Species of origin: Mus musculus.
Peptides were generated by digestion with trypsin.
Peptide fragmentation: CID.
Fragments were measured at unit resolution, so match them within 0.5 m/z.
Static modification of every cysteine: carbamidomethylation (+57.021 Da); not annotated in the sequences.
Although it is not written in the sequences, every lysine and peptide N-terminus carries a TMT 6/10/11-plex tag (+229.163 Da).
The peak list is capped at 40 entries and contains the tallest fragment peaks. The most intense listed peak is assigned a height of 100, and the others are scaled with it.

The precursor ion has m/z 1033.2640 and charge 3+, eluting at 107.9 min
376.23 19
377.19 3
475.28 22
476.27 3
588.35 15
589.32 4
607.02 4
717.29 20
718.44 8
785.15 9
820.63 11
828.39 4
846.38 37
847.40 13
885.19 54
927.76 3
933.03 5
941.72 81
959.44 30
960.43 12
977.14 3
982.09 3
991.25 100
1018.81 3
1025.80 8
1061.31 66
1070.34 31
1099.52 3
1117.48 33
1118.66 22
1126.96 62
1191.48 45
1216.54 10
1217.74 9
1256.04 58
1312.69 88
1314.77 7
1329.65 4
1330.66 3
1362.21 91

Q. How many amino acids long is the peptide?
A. 25 residues in total.

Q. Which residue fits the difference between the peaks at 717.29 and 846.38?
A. Difference 129.09, in line with glutamate (E) (residue mass 129.04).

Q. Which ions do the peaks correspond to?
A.
376.23  y1
475.28  y2
588.35  y3
717.29  y4
846.38  y5
959.44  y6
1117.48  y8
1216.54  y9
1329.65  y10
607.02  b9++
785.15  b13++
820.63  b14++
885.19  b15++
941.72  b16++
991.25  b17++
1070.34  b19++
1126.96  b20++
1191.48  b21++
1256.04  b22++
1362.21  b24++
828.39  y5-H2O
1099.52  y8-H2O
982.09  b17-H2O++
1025.80  b18-H2O++ or b18-NH3++
377.19  y1 iso1
476.27  y2 iso1
589.32  y3 iso1
718.44  y4 iso1
847.40  y5 iso1
960.43  y6 iso1
1118.66  y8 iso1
1217.74  y9 iso1
1330.66  y10 iso1

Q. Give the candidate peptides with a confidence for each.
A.
1. LLVRPTSSETPSAAELVSAIEELVK: 99%

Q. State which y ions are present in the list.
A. y1, y2, y3, y4, y5, y6, y8, y9 and y10.

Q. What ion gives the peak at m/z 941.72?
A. That peak, m/z 941.72, is b16++: the first 16 residues (LLVRPTSSETPSAAEL), charge 2+.